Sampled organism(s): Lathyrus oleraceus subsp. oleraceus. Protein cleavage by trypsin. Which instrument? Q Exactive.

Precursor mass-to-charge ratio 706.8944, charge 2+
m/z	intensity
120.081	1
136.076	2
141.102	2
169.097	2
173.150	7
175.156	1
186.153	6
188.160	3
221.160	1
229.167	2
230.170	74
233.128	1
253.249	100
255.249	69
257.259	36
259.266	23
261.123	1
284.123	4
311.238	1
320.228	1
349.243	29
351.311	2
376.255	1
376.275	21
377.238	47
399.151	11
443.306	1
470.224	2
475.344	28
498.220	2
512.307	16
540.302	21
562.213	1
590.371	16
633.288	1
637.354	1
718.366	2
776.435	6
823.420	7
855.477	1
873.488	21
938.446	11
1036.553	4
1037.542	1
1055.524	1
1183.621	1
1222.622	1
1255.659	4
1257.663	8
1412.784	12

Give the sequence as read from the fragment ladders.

The precursor appears at m/z 706.8944 with charge 2+; its neutral mass is 1411.774 Da.

y-ion series, C-terminus onward, starting at 19.018 (water plus a proton):
y1 376.275: +357.257 = K(+229.16)
y2 475.344: +99.069 = V
y3 590.371: +115.027 = D
y(n) 776.435: +186.064 = possibly W, or A + D, or E + G
y(n) 873.488: +97.053 = P
y(n) 1036.553: +163.065 = Y
Mass difference, last y ion to MH+: 376.23 = F with the terminal +229.16

Here is the b series, read from the N-terminus and starting from a proton (1.007):
b1 377.238: +376.231 = F with the terminal +229.16
b2 540.302: +163.064 = Y
b3 637.354: +97.052 = P
b(n) 823.420: +186.066 = possibly W, or A + D, or E + G
b(n) 938.446: +115.026 = D
End of the b ladder to MH+ - H2O: 456.32 = possibly K(+229.16) + V

Together the steps give [+229.1629]-FYP<gap 186.066>DVK[+229.1629], with each open stretch written as its mass.

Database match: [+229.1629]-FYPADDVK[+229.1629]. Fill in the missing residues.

186.066: AD, 186.064 by calculation
The whole peptide comes to 1411.775 Da, against 1411.774 measured.

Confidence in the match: 0.99
Peak assignments:
- 120.081: immonium F
- 136.076: immonium Y
- 230.170: tag ion
- 284.123: internal-PAD
- 349.243: a1
- 376.275: y1
- 377.238: b1
- 399.151: internal-PADD
- 475.344: y2
- 498.220: internal-PADDV
- 512.307: a2
- 540.302: b2
- 590.371: y3
- 637.354: b3
- 776.435: y5
- 823.420: b5
- 855.477: y6-H2O
- 873.488: y6
- 938.446: b6
- 1036.553: y7
- 1412.784: precursor